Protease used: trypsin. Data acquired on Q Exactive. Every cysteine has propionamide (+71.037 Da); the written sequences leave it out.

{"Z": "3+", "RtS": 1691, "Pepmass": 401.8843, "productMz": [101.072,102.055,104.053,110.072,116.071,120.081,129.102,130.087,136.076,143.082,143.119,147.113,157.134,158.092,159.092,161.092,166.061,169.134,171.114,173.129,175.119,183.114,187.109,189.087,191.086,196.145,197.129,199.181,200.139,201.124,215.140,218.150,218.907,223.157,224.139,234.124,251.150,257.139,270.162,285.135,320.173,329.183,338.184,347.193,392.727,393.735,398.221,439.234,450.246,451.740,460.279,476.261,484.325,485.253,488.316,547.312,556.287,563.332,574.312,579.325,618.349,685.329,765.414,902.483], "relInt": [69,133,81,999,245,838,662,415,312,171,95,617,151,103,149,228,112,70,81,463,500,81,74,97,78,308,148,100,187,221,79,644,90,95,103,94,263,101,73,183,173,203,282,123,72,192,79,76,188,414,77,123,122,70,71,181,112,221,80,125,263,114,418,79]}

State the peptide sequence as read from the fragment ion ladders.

Charge 3+ and m/z 401.8843 put the neutral mass of the precursor at 1202.631 Da.

y ions in order from the C-terminus, measured from water plus a proton (19.018):
y1 147.113: +128.095 = K
y2 218.150: +71.037 = A
y3 347.193: +129.043 = E
y4 460.279: +113.086 = L/I
y5 547.312: +87.033 = S
y6 618.349: +71.037 = A
y7 765.414: +147.065 = F
y8 902.483: +137.069 = H
Spacing between the final y ion and MH+: 301.16 = a stretch of undetermined residues

The b series is read from the N-terminus and starts from a proton (1.007):
b2 189.087: +188.080 = a gap (could be G + M, or S + T, in either order)
b4 439.234: +250.147 = a gap (could be H + L/I, in either order)

Given the precursor mass, the b ion at 189.087 and the y ion at 902.483 break bonds that are 113.08 apart: L/I

Reading, N- to C-terminus: [gap 188.080]LHFASLEAK (unresolved stretches are given as masses). Mass does not tell L from I, so L stands for either.

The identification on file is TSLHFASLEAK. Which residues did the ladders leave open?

TS weighs 188.080, for the gap of 188.080.
The whole peptide comes to 1202.630 Da, against 1202.631 measured.

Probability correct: 0.99
Annotated peaks:
147.113 → y1
218.150 → y2
347.193 → y3
460.279 → y4
547.312 → y5
618.349 → y6
765.414 → y7
902.483 → y8
451.740 → y8²⁺
189.087 → b2
439.234 → b4
129.102 → y1-H2O
130.087 → y1-NH3
200.139 → y2-H2O
201.124 → y2-NH3
329.183 → y3-H2O
161.092 → a2
223.157 → int LH-CO
251.150 → int LH
257.139 → int HF-CO
285.135 → int HF
320.173 → int SLH-H2O
338.184 → int SLH
398.221 → int LHF
485.253 → int SLHF
102.055 → imm. E
110.072 → imm. H
120.081 → imm. F